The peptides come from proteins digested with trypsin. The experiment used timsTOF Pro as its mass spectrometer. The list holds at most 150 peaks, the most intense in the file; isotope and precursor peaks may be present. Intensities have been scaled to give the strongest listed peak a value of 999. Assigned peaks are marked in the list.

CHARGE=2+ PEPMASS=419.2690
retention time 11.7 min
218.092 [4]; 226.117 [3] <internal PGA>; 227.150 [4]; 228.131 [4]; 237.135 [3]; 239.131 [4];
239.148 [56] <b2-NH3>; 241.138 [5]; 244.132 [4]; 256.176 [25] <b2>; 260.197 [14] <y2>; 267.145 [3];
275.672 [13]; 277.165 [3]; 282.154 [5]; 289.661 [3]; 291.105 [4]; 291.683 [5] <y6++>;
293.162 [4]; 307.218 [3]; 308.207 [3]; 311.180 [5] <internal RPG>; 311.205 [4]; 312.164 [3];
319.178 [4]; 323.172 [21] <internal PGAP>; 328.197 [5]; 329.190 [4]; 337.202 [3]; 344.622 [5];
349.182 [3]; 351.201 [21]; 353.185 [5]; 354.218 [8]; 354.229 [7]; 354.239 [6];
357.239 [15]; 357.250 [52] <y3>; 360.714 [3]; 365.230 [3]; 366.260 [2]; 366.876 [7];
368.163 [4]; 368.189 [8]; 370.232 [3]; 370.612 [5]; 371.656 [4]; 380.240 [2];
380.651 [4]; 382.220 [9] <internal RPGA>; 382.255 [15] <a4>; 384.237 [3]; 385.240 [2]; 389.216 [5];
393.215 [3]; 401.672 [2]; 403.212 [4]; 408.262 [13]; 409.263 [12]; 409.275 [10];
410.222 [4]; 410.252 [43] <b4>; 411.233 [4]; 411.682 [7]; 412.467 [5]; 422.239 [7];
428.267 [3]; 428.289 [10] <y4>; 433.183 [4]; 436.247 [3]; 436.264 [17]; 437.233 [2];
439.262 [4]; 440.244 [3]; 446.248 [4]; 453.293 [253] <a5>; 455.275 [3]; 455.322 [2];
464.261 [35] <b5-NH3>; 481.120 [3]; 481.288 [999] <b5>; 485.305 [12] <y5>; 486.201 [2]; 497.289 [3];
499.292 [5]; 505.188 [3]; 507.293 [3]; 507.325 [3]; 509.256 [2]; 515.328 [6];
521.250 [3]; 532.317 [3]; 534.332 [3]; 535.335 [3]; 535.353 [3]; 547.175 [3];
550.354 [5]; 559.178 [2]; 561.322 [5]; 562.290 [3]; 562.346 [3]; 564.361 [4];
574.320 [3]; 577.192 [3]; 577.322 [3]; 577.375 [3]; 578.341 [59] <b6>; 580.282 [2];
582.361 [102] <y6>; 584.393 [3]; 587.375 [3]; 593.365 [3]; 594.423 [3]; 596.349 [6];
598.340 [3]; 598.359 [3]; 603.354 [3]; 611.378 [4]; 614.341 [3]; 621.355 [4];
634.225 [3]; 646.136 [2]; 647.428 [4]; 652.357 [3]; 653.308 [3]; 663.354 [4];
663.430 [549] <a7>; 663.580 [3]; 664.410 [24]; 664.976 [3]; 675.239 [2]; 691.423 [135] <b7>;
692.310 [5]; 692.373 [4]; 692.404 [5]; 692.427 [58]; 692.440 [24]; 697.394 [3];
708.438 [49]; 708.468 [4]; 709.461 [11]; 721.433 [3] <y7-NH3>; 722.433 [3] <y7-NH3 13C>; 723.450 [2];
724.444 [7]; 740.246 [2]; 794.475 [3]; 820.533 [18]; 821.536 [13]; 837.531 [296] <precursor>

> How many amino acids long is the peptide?
8 residues.

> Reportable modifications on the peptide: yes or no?
None.

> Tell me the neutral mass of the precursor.
836.523 Da = 2 × (m/z − 1.00728).

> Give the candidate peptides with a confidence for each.
VRPGAPIK (99%)

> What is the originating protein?
Periplasmic multidrug efflux lipoprotein (CCNA_00851, A0A0H3C5Q7), residues 367 to 374.

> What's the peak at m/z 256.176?
The identity of the m/z 256.176 peak is b2: the first 2 residues (VR), charge 1+.